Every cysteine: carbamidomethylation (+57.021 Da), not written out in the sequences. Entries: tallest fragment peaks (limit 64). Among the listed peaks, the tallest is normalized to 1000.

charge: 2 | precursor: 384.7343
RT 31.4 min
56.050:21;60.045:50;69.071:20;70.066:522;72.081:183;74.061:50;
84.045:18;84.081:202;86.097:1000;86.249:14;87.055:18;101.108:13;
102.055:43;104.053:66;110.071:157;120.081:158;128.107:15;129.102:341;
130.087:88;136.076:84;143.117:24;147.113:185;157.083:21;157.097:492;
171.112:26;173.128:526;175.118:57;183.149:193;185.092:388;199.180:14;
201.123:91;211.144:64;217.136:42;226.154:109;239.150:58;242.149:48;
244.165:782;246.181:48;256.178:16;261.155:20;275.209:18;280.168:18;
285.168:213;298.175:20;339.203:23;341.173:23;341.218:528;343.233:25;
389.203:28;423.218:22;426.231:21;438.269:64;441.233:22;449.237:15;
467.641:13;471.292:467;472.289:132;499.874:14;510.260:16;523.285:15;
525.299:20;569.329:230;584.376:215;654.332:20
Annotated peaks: {"y1 +K": 147.113, "y2 +P": 244.165, "y3 +V": 343.233, "y5 +GA": 471.292, "y6 +I": 584.376, "y7(2+) +P": 341.218, "b2 +SP": 185.092, "b3 +I": 298.175, "b5 +GA": 426.231, "b6 +V": 525.299, "y1-18": 129.102, "y1-17": 130.087, "y2-18": 226.154, "b3-18": 280.168, "a1": 60.045, "a2": 157.097, "IG-28 internal": 143.117, "IG internal": 171.112, "PI-28 internal": 183.149, "PI internal": 211.144, "IGA internal": 242.149, "PIGA internal": 339.203, "PIGAV internal": 438.269, "Imm-P": 70.066, "Imm-V": 72.081, "Imm-K-17": 84.081, "Imm-L/I": 86.097, "Imm-K": 101.108}
Matches:
- SPIGAVPK, 98%
Chemical formula: C35H61N9O10
Precursor mass error: -0.1 ppm
Neutral mass: 767.454 Da
Residues the ladder does not order: G4-A5

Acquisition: The sample was digested using trypsin.